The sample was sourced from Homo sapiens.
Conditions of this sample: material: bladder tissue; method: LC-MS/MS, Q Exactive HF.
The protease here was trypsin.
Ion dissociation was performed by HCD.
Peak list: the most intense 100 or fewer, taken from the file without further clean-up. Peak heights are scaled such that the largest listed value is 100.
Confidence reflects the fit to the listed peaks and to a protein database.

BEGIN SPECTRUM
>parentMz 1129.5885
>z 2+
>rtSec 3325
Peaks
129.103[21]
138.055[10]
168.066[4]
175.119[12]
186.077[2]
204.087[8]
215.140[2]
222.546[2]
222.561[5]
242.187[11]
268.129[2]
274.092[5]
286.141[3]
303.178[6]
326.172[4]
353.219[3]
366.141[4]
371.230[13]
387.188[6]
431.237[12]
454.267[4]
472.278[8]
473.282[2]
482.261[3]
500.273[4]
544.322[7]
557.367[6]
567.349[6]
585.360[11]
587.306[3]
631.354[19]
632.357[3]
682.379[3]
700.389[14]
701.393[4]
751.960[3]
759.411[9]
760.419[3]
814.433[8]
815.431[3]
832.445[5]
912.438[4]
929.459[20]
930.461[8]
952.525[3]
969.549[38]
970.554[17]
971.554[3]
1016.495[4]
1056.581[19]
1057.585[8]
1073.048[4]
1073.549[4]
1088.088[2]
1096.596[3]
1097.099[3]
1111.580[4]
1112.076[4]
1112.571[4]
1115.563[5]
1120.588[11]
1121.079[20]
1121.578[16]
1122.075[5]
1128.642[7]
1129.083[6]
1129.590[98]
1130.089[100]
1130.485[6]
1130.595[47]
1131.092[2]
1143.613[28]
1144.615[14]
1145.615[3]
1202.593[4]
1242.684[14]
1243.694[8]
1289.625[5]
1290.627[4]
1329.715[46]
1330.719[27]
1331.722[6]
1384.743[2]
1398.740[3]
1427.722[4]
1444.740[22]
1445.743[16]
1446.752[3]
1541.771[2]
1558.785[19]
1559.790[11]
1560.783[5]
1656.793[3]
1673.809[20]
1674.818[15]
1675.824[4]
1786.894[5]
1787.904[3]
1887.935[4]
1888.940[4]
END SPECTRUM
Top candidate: LKETIDNN(+0.98)SVSSPLQSLQQR, secure
Modifications: deamidation on N8
Formula: C94H160N28O36
Monoisotopic mass: 2257.1550 Da
Bonds covered: 18 of 19
Protein's organism: Homo sapiens
Stretches of unproven order: P13-L14
Fragment ions:
1130.09: p 2+ 13C
1129.59: p 2+
1130.60: p 2+ 13C2
1329.72: y12
969.55: y8
1143.61: y10
1330.72: y12 13C
1444.74: y13
929.46: b8
1121.08: p-NH3 2+
1673.81: y15
1558.79: y14
631.35: y5
1056.58: y9
970.55: y8 13C
1445.74: y13 13C
1121.58: p-NH3 2+ 13C
1674.82: y15 13C
1144.62: y10 13C
700.39: b6
1242.68: y11
371.23: b3
175.12: y1
431.24: y3
1120.59: p-H2O 2+
585.36: b5
1559.79: y14 13C
242.19: b2
759.41: y6
930.46: b8 13C
1057.59: y9 13C
814.43: b7
472.28: b4
1243.69: y11 13C
544.32: y4
303.18: y2
1331.72: y12 13C2
557.37: a5
567.35: b5-H2O
1122.08: p-NH3 2+ 13C2
1786.89: y16
1289.63: b12
1560.78: y14 13C2
1115.56: b10
454.27: b4-H2O
701.39: b6 13C
1016.50: b9
1073.55: y19 2+ 13C
1290.63: b12 13C
1427.72: y13-NH3
1675.82: y15 13C2
1073.05: y19 2+
1888.94: y17 13C
1887.94: y17
912.44: b8-NH3
1202.59: b11
682.38: b6-H2O
1446.75: y13 13C2
353.22: b3-H2O
632.36: y5 13C
815.43: b7 13C
1656.79: y15-NH3
1145.62: y10 13C2
971.55: y8 13C2
952.53: y8-NH3
760.42: y6 13C
1787.90: y16 13C
1541.77: y14-NH3
473.28: b4 13C
1131.09: p 2+ 13C3
215.14: TI internal